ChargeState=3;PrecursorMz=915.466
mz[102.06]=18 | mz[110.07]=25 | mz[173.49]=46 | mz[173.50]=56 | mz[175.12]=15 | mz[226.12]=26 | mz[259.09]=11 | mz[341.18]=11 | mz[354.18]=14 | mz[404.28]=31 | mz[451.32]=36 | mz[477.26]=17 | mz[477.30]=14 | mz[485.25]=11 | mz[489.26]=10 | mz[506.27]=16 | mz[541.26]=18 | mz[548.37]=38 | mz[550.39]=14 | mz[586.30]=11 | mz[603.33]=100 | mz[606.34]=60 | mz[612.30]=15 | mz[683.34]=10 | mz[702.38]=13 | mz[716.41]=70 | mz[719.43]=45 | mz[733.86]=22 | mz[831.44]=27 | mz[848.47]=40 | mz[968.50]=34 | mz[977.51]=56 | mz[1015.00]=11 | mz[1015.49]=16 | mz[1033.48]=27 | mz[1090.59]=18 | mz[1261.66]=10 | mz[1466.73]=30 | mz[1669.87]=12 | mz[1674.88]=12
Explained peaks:
y1 175.12
y4 506.27
y5 603.33
y6 716.41
y7 831.44
y8 968.50
y12 1466.73
y12^2 733.86
b1 404.28
b3 606.34
b4 719.43
b5 848.47
b6 977.51
b7 1090.59
b15^2 1015.00
y5-NH3 586.30
y10-H2O^2 612.30
int(PQ) 226.12
int(EE) 259.09
E immonium 102.06
H immonium 110.07
Call: [+304.2071]-VSDIEELTSPQC[+57.0215]LHDLPPFSR (near certain)
PTMs: a TMTpro tag on the N-terminus and carbamidomethylation on C12 | Elemental formula: C114[13C]7H191N29[15N]2O39S | Monoisotopic mass: 2743.3812 Da | Bond coverage: 13 of 20 | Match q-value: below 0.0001 | From protein: Condensin-2 complex subunit G2 (Ncapg2, Q6DFV1) | Protein positions: 1021-1041 | Protein's organism: Mus musculus | Precursor neutral mass: 2743.376 Da | Residues the ladder does not order: S2-D3, T8-S9, P10-L13, P18-S20

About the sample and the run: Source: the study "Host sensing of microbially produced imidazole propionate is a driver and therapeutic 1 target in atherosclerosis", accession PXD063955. Taxon: Mus musculus. The proteins were cleaved with trypsin. Measured on Orbitrap Fusion (HCD).